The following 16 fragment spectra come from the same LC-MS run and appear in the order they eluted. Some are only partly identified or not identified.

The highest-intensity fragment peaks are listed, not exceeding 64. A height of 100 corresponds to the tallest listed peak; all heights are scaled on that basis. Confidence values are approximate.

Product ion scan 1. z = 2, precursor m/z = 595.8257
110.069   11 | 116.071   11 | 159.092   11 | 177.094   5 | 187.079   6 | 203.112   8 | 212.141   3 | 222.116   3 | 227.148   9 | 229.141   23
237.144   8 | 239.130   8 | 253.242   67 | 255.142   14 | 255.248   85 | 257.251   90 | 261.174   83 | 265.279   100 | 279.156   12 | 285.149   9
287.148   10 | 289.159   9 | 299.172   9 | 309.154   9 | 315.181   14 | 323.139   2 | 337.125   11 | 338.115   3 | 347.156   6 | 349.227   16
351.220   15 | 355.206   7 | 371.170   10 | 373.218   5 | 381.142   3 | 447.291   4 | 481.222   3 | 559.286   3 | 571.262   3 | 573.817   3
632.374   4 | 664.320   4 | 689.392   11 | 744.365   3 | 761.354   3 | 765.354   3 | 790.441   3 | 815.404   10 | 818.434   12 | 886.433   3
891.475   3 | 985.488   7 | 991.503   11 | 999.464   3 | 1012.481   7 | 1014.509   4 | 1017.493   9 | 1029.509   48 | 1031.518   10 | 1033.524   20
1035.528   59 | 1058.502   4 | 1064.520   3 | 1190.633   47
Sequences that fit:
  (tmtpro)-AAGQGETPR, probability 0.90
Taxon: Cricetulus griseus
Annotated peaks: 355.206 -> y3-H2O, 373.218 -> y3, 447.291 -> b2, 559.286 -> y5, 632.374 -> b4, 689.392 -> b5, 744.365 -> y7, 790.441 -> a6, 815.404 -> y8, 818.434 -> b6

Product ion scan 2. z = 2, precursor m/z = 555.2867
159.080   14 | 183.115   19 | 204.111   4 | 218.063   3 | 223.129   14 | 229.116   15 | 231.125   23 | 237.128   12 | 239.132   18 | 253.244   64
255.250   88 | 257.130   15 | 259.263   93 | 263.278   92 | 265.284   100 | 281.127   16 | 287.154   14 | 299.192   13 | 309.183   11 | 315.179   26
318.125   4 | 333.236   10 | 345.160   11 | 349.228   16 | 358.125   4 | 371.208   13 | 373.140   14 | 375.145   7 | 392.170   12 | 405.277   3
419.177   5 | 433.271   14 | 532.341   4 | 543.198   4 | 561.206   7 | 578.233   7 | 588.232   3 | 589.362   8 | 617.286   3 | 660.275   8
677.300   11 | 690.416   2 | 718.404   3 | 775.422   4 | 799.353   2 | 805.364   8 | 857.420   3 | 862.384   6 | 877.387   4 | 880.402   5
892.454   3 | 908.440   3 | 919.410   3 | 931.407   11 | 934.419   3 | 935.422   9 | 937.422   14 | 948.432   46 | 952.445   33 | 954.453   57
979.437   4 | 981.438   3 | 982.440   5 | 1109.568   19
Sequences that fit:
  (tmtpro)-QVGEGC(cam)R, probability 0.90
Taxon: Cricetulus griseus
Annotated peaks: 318.125 -> y2-NH3, 375.145 -> y3-NH3, 392.170 -> y3, 405.277 -> a1, 433.271 -> b1, 532.341 -> b2, 561.206 -> y5-NH3, 578.233 -> y5, 589.362 -> b3, 660.275 -> y6-NH3, 677.300 -> y6, 718.404 -> b4, 775.422 -> b5, 1109.568 -> precursor

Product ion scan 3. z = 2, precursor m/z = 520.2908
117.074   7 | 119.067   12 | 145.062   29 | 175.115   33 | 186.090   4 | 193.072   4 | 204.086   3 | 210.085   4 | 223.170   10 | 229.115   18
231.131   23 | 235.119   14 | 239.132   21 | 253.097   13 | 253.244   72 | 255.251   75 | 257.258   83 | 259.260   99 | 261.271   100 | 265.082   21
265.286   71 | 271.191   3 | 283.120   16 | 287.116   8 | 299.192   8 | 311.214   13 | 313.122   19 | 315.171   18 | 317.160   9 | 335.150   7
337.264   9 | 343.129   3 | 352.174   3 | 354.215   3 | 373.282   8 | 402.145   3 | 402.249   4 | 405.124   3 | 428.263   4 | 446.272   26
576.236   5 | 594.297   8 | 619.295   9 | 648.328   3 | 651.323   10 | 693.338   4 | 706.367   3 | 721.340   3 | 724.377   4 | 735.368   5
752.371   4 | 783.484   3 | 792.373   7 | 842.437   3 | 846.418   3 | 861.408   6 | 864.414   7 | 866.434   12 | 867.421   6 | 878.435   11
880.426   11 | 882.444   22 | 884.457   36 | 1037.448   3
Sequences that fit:
  (tmtpro)-SSDGTIR, probability 0.80
  (tmtpro)-SSDGTLR, probability 0.10
Annotated peaks, assuming the first: 428.263 -> y4-H2O, 446.272 -> y4, 594.297 -> b3, 648.328 -> y6, 651.323 -> b4, 724.377 -> a5, 752.371 -> b5

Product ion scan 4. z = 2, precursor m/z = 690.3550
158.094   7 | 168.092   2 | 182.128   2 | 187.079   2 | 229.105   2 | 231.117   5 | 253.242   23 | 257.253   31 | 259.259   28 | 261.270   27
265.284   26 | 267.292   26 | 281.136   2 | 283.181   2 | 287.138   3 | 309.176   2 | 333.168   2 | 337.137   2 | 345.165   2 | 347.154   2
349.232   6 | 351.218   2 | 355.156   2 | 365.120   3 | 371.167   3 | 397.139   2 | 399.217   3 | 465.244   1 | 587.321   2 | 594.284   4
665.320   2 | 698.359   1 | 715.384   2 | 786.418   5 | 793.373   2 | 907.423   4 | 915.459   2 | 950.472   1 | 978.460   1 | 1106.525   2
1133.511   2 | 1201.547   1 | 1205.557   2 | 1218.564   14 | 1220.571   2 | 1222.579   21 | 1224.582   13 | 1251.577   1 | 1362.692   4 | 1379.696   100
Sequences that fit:
  (tmtpro)-C(cam)EAQGGAQVR, probability 0.90
Taxon: Cricetulus griseus
Annotated peaks: 158.094 -> y1-NH3, 465.244 -> b1, 587.321 -> y6, 594.284 -> b2, 665.320 -> b3, 698.359 -> y7-NH3, 715.384 -> y7, 786.418 -> y8, 793.373 -> b4, 907.423 -> b6, 915.459 -> y9, 978.460 -> b7, 1106.525 -> b8, 1379.696 -> precursor

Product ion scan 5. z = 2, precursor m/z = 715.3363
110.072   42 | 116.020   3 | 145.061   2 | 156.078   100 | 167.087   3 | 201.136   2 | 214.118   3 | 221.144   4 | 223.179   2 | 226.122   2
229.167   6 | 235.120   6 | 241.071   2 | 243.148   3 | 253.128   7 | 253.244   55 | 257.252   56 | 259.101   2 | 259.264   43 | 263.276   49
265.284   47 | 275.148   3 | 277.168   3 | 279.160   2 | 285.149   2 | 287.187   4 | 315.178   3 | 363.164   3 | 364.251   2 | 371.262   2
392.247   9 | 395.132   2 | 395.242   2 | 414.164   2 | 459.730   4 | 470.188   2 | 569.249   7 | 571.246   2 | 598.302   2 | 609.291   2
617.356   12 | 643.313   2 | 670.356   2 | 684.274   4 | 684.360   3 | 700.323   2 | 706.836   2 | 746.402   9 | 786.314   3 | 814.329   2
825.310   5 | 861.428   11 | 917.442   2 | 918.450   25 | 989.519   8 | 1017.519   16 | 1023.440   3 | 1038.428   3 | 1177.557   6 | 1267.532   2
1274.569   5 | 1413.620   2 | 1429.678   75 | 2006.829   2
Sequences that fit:
  (tmtpro)-SPQEDGVC(cam)PH, probability 0.99
Taxon: Cricetulus griseus
Annotated peaks: 110.072 -> Imm-H, 156.078 -> y1, 235.120 -> y2-H2O, 253.128 -> y2, 364.251 -> a1, 392.247 -> b1, 470.188 -> int PQED, 569.249 -> y5, 617.356 -> b3, 684.274 -> y6, 706.836 -> precursor-NH3++, 746.402 -> b4, 861.428 -> b5, 918.450 -> b6, 989.519 -> a7, 1017.519 -> b7, 1038.428 -> y9, 1177.557 -> b8, 1429.678 -> precursor

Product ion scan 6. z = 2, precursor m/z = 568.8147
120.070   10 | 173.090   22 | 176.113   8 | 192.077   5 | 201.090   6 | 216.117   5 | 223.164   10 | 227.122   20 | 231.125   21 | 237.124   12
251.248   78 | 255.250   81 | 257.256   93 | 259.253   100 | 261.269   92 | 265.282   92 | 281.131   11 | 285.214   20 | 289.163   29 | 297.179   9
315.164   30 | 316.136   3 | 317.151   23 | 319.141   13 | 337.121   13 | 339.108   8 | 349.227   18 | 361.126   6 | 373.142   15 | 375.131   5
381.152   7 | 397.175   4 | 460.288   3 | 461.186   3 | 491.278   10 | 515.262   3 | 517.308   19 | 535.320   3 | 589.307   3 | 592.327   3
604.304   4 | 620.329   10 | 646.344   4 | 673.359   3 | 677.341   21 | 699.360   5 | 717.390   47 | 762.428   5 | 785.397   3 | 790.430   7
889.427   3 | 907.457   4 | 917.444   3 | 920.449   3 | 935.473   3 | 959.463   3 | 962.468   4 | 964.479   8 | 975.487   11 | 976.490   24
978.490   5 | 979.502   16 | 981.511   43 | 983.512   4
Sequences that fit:
  (tmtpro)-DAEGLTAR, probability 0.90
Annotated peaks: 315.164 -> y6-NH3++, 460.288 -> y4, 491.278 -> b2, 517.308 -> y5, 592.327 -> a3, 620.329 -> b3, 646.344 -> y6, 677.341 -> b4, 717.390 -> y7, 762.428 -> a5, 790.430 -> b5

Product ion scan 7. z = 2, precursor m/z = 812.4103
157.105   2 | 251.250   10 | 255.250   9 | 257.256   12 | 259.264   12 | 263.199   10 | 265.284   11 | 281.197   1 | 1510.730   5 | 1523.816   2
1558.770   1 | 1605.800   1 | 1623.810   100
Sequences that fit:
  (tmtpro)-ESSSPASADRAEL, probability 0.60
Annotated peaks: 1623.810 -> precursor

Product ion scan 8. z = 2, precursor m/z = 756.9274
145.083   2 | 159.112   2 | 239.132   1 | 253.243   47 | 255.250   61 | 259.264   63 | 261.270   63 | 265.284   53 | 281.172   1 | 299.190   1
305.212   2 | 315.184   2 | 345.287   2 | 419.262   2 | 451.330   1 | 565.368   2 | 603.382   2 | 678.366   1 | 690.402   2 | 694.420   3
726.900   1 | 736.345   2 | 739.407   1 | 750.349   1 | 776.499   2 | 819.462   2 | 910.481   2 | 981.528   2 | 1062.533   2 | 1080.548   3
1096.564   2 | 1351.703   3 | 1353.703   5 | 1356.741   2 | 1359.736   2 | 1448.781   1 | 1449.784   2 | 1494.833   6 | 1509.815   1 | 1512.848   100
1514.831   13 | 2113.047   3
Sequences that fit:
  (tmtpro)-NLASEENK(tmtpro), probability 0.90
Taxon: Cricetulus griseus
Annotated peaks: 419.262 -> b1, 451.330 -> y1, 565.368 -> y2, 603.382 -> b3, 690.402 -> b4, 694.420 -> y3, 819.462 -> b5, 910.481 -> y5, 981.528 -> y6, 1062.533 -> b7

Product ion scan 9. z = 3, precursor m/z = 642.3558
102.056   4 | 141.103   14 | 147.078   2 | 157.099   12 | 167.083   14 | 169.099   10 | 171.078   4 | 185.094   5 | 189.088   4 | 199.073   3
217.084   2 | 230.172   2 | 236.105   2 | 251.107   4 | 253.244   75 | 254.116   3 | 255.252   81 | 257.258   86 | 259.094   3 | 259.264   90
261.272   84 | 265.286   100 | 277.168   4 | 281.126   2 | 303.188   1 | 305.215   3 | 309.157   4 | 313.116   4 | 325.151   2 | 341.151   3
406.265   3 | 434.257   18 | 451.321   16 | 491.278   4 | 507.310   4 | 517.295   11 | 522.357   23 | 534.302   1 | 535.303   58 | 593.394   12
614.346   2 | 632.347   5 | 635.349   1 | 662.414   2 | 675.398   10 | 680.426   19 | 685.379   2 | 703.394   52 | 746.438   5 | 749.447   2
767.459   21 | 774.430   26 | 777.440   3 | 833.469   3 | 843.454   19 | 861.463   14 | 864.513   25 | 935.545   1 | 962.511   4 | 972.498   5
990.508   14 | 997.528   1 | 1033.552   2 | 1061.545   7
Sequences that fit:
  (tmtpro)-ETPAASEAPSSAAK(tmtpro), probability 0.99
Taxon: Cricetulus griseus
Annotated peaks: 102.056 -> Imm-E, 305.215 -> tag ion, 406.265 -> a1, 434.257 -> b1, 451.321 -> y1, 507.310 -> a2, 517.295 -> b2-H2O, 522.357 -> y2, 535.303 -> b2, 593.394 -> y3, 614.346 -> b3-H2O, 662.414 -> y4-H2O, 675.398 -> a4, 680.426 -> y4, 685.379 -> b4-H2O, 703.394 -> b4, 746.438 -> a5, 749.447 -> y5-H2O, 767.459 -> y5, 774.430 -> b5, 833.469 -> a6, 843.454 -> b6-H2O, 861.463 -> b6, 864.513 -> y6, 935.545 -> y7, 962.511 -> a7, 972.498 -> b7-H2O, 990.508 -> b7, 1033.552 -> a8, 1061.545 -> b8

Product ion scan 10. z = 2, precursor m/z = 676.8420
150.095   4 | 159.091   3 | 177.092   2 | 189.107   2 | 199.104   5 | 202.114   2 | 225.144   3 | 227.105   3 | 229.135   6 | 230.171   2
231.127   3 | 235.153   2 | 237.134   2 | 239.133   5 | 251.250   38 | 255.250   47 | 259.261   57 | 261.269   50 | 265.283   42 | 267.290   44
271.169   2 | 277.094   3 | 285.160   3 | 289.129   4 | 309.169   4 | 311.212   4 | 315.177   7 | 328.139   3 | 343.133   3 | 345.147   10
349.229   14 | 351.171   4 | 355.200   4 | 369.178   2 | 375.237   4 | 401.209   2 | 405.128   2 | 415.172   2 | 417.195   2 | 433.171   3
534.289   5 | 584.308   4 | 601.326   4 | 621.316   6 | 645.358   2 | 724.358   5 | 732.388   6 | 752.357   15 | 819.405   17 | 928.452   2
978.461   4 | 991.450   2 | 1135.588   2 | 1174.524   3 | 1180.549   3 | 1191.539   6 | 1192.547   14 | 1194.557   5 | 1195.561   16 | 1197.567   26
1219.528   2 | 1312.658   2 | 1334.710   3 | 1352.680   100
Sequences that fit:
  (tmtpro)-GGDSMPESLR, probability 0.90
Taxon: Cricetulus griseus
Annotated peaks: 375.237 -> y3, 534.289 -> b3, 584.308 -> y5-NH3, 601.326 -> y5, 621.316 -> b4, 724.358 -> a5, 752.357 -> b5, 819.405 -> y7, 978.461 -> b7, 991.450 -> y9, 1352.680 -> precursor

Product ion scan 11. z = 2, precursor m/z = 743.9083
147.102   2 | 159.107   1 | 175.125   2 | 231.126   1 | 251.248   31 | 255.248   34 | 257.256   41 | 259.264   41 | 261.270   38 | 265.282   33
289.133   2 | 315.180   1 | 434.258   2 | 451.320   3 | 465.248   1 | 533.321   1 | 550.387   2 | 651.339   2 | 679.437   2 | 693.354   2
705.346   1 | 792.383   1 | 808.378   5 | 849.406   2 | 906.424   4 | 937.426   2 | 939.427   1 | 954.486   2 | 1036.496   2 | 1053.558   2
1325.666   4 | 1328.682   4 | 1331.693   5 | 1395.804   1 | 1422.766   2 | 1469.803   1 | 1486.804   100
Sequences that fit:
  (tmtpro)-EVC(cam)DEVK(tmtpro), probability 0.90
Annotated peaks: 434.258 -> b1, 451.320 -> y1, 533.321 -> b2, 550.387 -> y2, 679.437 -> y3, 693.354 -> b3, 808.378 -> b4, 937.426 -> b5, 954.486 -> y5, 1036.496 -> b6, 1053.558 -> y6, 1486.804 -> precursor

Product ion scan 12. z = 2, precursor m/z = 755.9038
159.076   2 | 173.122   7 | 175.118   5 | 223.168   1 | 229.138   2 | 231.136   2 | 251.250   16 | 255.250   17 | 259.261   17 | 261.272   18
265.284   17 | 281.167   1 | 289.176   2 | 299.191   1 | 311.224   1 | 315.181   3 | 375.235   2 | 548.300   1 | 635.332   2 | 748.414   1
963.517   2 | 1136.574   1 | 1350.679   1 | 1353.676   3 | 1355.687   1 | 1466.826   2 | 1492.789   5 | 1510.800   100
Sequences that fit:
  (tmtpro)-NESLTATDSLR, probability 0.90
Annotated peaks: 175.118 -> y1, 375.235 -> y3, 548.300 -> b2, 635.332 -> b3, 748.414 -> b4, 963.517 -> y9, 1136.574 -> b8, 1510.800 -> precursor

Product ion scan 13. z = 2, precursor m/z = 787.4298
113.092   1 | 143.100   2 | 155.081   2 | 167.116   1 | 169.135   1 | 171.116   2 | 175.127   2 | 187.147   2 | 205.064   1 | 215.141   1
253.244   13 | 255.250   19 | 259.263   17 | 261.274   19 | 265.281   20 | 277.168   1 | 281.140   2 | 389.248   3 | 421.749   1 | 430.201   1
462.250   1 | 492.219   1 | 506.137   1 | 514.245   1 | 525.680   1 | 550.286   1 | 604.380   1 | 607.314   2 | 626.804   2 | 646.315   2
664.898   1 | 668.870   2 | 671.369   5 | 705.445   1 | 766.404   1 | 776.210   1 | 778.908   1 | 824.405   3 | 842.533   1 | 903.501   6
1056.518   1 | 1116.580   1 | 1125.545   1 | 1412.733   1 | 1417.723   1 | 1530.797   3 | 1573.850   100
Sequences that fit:
  (tmtpro)-GPPDGLQTDTLR, probability 0.60
Annotated peaks: 389.248 -> y3, 671.369 -> b4, 778.908 -> precursor-NH3++, 903.501 -> y8, 1573.850 -> precursor

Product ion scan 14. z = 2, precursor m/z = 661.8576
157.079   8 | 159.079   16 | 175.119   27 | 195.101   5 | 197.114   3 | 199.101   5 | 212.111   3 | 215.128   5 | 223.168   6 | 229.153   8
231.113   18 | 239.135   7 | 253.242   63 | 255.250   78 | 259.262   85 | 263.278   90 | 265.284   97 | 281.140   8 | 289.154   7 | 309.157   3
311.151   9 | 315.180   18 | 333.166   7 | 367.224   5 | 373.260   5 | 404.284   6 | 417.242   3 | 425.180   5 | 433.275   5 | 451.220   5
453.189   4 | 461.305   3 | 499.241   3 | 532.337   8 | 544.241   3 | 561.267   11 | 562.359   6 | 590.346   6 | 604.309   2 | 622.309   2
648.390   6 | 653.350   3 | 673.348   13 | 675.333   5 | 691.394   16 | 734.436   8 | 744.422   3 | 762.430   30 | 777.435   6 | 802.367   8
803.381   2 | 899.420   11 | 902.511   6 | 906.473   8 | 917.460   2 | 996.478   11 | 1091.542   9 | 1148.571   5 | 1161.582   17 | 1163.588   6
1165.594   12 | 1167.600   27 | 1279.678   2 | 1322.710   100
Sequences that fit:
  (tmtpro)-TIEEELER, probability 0.90
Taxon: Cricetulus griseus
Annotated peaks: 175.119 -> y1, 417.242 -> y3, 648.390 -> b3, 653.350 -> precursor-NH3++, 675.333 -> y5, 777.435 -> b4, 906.473 -> b5, 917.460 -> y7, 1322.710 -> precursor

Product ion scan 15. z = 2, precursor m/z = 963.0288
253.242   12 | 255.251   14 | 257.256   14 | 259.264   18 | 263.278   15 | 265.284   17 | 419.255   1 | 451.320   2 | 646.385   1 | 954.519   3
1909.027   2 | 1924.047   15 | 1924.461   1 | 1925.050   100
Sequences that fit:
  (tmtpro)-NLNPELGTDTDK(tmtpro), probability 0.90
Annotated peaks: 419.255 -> b1, 451.320 -> y1, 646.385 -> b3, 954.519 -> precursor-NH3++, 1925.050 -> precursor

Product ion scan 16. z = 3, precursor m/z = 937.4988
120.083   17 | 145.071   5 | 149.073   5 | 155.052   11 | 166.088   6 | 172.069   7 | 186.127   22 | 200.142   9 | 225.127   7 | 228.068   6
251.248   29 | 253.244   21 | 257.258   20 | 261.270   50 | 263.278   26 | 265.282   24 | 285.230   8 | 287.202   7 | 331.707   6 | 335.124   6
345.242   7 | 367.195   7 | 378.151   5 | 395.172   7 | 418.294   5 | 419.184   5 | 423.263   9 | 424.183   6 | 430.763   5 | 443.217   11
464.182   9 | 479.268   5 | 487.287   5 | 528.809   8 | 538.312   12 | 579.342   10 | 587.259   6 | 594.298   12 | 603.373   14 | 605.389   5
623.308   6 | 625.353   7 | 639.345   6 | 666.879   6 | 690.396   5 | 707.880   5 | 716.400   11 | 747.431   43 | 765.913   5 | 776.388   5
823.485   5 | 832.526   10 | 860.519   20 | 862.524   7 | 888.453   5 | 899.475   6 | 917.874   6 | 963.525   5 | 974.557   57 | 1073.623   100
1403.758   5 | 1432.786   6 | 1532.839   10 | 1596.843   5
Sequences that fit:
  (tmtpro)-LANSGINVMQVTELQSINISGNGF, probability 0.90
Taxon: Cricetulus griseus
Annotated peaks: 120.083 -> Imm-F, 166.088 -> y1, 418.294 -> b1, 464.182 -> y5-NH3, 594.298 -> y6, 603.373 -> b3, 747.431 -> b5, 860.519 -> b6, 974.557 -> b7, 1073.623 -> b8, 1532.839 -> b12

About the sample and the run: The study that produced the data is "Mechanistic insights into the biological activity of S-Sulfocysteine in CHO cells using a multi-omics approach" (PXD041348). The specimen is from Cricetulus griseus. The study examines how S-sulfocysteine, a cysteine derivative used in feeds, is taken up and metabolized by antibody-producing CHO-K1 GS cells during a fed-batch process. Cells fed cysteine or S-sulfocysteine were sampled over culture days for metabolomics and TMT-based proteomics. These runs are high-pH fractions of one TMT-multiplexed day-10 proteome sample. The sample: run type: fraction series; strain: CHO-K1 GS; material: cells; extract: tryptic peptides, high pH reversed-phase fraction; fraction: fraction 1. The enzyme used for digestion was trypsin. Instrument: timsTOF Pro.